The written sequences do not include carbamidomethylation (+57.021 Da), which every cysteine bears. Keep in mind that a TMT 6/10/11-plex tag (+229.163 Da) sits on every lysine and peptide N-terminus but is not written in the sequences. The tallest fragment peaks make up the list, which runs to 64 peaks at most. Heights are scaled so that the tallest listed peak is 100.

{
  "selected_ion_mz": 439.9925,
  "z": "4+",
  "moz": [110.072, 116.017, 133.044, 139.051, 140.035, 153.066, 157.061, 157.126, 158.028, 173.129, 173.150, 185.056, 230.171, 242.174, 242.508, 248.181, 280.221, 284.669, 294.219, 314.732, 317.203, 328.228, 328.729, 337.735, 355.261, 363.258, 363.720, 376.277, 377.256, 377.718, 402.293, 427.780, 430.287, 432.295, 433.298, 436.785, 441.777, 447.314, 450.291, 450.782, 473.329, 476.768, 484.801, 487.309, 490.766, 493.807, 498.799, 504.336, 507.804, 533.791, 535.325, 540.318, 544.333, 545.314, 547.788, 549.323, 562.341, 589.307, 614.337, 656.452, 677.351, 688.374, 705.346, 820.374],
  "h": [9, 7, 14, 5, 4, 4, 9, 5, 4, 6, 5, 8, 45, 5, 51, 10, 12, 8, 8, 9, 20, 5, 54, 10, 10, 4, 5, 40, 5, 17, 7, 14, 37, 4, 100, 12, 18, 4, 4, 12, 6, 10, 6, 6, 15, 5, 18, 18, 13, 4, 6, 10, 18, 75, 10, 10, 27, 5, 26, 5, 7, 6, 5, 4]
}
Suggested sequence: KS(+79.97)PENTEGK
Confidence: almost certain
Modifications: phosphorylation on S2
Elemental formula: C64[13C]12H129N15[15N]3O26P
Calculated monoisotopic mass: 1755.9377 Da
Share of listed intensity explained: 51%
Bond coverage: 7 of 8
Organism: Mus musculus
Precursor neutral mass: 1755.941 Da
Ion assignments: 230.171 = cleaved tag, 294.219 = b1^2, 328.729 = b2-H3PO4^2, 376.277 = y1, 377.256 = b3-H3PO4^2, 377.718 = b2^2, 433.298 = y2, 441.777 = b4-H3PO4^2, 490.766 = b4^2, 498.799 = b5-H3PO4^2, 544.333 = y3-H2O, 545.314 = y3-NH3, 547.788 = b5^2, 549.323 = b6-H3PO4^2, 562.341 = y3, 589.307 = b6-H2O^2, 656.452 = b2-H3PO4

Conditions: Taxonomy: Mus musculus. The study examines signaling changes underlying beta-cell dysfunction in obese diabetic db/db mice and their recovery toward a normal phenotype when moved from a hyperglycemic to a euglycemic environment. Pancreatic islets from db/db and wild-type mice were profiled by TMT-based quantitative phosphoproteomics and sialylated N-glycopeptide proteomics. Sample details: strain: C57BL/6J; material: pancreatic islets.